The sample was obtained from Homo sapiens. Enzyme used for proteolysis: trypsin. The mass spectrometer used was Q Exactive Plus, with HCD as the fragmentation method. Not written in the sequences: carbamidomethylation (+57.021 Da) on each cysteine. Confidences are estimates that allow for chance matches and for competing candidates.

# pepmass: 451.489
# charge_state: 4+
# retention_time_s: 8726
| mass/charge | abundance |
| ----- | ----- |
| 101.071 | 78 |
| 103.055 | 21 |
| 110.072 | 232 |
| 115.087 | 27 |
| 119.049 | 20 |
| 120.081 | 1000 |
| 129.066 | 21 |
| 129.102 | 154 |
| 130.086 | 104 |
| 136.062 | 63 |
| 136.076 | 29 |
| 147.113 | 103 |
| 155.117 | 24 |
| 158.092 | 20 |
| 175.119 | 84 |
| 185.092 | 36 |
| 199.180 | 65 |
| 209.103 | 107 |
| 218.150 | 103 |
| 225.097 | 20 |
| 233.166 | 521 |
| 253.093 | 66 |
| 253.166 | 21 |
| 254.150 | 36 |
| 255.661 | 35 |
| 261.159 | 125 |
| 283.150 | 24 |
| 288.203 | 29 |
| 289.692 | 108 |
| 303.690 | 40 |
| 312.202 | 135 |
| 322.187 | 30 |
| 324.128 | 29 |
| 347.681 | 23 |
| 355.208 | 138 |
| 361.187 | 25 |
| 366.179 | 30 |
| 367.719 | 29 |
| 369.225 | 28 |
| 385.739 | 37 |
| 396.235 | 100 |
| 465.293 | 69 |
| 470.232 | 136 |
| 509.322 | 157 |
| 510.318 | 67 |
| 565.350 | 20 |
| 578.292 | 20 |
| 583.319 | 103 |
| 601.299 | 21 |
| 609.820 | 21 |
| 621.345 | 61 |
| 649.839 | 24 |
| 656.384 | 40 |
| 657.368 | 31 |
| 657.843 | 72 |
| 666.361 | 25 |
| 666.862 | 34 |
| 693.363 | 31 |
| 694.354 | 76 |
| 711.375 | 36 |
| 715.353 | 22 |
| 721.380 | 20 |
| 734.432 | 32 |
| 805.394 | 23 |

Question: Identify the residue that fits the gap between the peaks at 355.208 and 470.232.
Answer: The gap amounts to 115.024; the matching residue is aspartate (D) at residue mass 115.027.

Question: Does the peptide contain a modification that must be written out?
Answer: Yes, phosphorylation on S7.

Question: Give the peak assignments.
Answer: y1 at 147.11 | y2 at 218.15 | y3 at 355.21 | y4 at 470.23 | y5 at 583.32 | y6 at 711.38 | y12++ at 715.35 | b2 at 261.16 | y1-H2O at 129.10 | y1-NH3 at 130.09 | y6-H2O at 693.36 | y6-NH3 at 694.35 | y6-NH3++ at 347.68 | y11-H3PO4++ at 609.82 | y12-H3PO4++ at 666.36 | a2 at 233.17 | int HA at 209.10 | int DH-CO at 225.10 | int DH at 253.09 | int DHA at 324.13 | int IDH at 366.18 | imm Q at 101.07 | imm H at 110.07 | imm F at 120.08 | y12-H3PO4++ iso1 at 666.86

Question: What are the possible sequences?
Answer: LFIIRGS(ph)PQQIDHAK
P(correct): 99%

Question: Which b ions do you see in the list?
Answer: b2.

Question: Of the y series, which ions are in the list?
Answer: y1, y2, y3, y4, y5, y6 and y12.

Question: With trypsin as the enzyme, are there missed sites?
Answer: 1 altogether: after R5.

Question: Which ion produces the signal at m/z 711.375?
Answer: Assignment for m/z 711.375: y6, i.e. the last 6 residues (QIDHAK), charge 1+.